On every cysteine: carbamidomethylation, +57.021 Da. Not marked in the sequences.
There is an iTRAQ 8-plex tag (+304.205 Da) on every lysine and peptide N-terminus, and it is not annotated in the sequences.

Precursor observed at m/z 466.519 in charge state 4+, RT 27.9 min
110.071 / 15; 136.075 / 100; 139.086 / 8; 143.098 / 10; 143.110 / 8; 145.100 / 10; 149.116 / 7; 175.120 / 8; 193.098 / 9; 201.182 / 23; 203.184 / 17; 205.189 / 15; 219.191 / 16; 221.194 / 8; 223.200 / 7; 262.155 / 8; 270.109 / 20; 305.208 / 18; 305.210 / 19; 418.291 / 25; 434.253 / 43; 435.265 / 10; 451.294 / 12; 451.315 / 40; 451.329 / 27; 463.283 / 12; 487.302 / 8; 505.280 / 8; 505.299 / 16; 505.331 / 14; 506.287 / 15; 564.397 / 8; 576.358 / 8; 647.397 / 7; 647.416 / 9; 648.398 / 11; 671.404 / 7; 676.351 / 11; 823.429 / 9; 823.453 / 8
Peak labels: 451.315: y1, 671.404: y3, 418.291: b1, 505.331: b2, 136.075: immonium Y, 305.210: cleaved tag
Best hit: LSQNNFALGYK (prob. 90%)
PTMs: only the fixed ones
Monoisotopic mass: 1862.0512 Da
Stretches of unproven order: Q3-L8, G9-Y10

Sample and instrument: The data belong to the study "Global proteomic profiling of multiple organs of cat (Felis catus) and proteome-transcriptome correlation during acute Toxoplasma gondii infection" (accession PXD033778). The biological source of the sample is Felis catus. Sample details: time: 7 days post-infection. Proteolytic enzyme: trypsin. Acquired on TripleTOF 5600.